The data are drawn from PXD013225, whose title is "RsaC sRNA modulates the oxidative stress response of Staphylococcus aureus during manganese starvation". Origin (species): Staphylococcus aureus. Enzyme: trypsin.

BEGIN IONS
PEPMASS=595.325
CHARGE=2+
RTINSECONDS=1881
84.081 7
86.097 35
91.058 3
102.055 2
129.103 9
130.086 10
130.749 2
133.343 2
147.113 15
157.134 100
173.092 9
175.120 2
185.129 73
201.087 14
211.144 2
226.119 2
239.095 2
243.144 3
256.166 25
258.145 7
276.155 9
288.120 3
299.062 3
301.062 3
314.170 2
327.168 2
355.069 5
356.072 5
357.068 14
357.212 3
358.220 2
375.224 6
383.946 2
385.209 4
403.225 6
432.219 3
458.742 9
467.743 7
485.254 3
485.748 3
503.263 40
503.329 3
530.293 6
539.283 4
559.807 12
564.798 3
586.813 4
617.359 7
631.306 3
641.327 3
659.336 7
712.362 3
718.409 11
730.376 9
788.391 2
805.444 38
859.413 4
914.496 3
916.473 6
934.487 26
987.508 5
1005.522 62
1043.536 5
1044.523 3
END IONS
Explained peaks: imm K-NH3 = 84.081, imm L/I = 86.097, imm E = 102.055, y1-H2O = 129.103, y1-NH3 = 130.086, y1 = 147.113, a2 = 157.134, int(AE-CO) = 173.092, b2 = 185.129, int(AE) = 201.087, int(NK) = 243.144, b3 = 256.166, y2-H2O = 258.145, y2 = 276.155, int(AES) = 288.120, int(LAE) = 314.170, y3-H2O = 357.212, y3 = 375.224, b4 = 385.209, y7(2+) = 403.225, y8-H2O(2+) = 458.742, y8(2+) = 467.743, y9(2+) = 503.263, y10(2+) = 559.807, precursor-NH3(2+) = 586.813, y5 = 617.359, y6 = 718.409, y7 = 805.444, b9 = 914.496, y8-H2O = 916.473, y8 = 934.487, y9-H2O = 987.508, y9 = 1005.522, b10 = 1043.536
Peptide call: ALAESTNKVEK (confidence 0.99)
PTMs: none | Share of listed intensity explained: 84% | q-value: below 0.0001 | Precursor neutral mass: 1188.635 Da | Residues the ladder does not order: N7-K8